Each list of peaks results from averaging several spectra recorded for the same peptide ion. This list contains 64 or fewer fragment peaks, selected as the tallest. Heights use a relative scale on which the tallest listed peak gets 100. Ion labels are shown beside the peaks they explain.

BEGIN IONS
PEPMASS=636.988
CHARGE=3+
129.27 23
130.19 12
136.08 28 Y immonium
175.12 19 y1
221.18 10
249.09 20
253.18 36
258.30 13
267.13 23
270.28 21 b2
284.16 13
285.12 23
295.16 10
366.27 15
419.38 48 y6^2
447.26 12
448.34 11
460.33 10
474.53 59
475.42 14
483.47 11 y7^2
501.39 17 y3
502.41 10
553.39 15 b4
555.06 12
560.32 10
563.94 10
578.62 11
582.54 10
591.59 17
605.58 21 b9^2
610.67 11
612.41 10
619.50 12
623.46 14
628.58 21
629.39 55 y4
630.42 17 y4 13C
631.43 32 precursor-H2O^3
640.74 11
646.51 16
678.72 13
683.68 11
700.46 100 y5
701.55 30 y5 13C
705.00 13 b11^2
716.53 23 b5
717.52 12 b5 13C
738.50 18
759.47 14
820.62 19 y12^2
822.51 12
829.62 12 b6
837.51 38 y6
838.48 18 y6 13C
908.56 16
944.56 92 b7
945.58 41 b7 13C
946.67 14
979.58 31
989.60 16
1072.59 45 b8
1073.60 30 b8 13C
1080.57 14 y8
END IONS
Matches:
1) IRPWYLDQHAQYYR	0.99
PTMs: none
Molecular formula: C90H125N25O22
Matched intensity: 55%
Bond coverage: 10 of 13
Order not fixed by the main ion series: I1-R2, P3-W4

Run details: Origin (species): Zea mays. The spectra were recorded with HCD fragmentation. Low-resolution MS/MS; allow 0.5 m/z on fragment masses.